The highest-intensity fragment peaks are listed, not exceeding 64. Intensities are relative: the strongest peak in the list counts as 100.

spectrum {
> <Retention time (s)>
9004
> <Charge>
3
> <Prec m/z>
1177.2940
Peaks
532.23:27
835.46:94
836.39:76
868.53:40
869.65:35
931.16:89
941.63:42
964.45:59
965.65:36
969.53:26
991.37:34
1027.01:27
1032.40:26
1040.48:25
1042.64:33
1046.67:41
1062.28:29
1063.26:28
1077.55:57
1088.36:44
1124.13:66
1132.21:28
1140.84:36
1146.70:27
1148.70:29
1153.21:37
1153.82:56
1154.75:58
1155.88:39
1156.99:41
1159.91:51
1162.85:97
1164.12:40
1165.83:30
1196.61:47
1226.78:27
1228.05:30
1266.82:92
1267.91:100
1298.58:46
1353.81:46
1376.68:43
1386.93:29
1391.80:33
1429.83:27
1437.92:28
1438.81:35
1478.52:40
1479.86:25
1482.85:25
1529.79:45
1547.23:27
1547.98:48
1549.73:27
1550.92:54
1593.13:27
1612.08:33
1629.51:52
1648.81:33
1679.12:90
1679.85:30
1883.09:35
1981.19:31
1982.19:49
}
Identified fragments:
835.46	y7
964.45	y8 +E
1077.55	y9 +L
1549.73	y14
1648.81	y15 +V
868.53	b6
969.53	b7 +T
1040.48	b8 +A
1266.82	b10 +LL
1353.81	b11 +S
941.63	b16^2+
1981.19	b17 +V
991.37	b17^2+
1027.01	b18^2+ +A
1162.85	b21^2+ +SNA
1529.79	b27^2+
1593.13	b28^2+ +Q
1153.82	b21-H2O^2+ or b9
1391.80	b25^2+ or y12
965.65	y8 iso1
Possible peptides: {"[TMT6plex]-LINNAITALLSQEGDVVASNAELESQFQAVR": "90%"}
Elemental formula: C150[13C]4H254N41[15N]O52
Calculated monoisotopic mass: 3528.8627 Da
Matched intensity: 34%
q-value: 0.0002
Source protein: DnaJ homolog subfamily C member 13 (DNAJC13, O75165)
Location: 403-433
Order not fixed by the main ion series: L1-I6, Q12-V16, S19-A21, S25-F27, A29-R31

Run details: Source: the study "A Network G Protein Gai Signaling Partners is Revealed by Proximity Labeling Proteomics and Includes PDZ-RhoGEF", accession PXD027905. Taxonomy: Homo sapiens. Protease: trypsin. Mass spectrometer Orbitrap Fusion, fragmentation CID. Expect fragment mass errors of up to 0.5 m/z.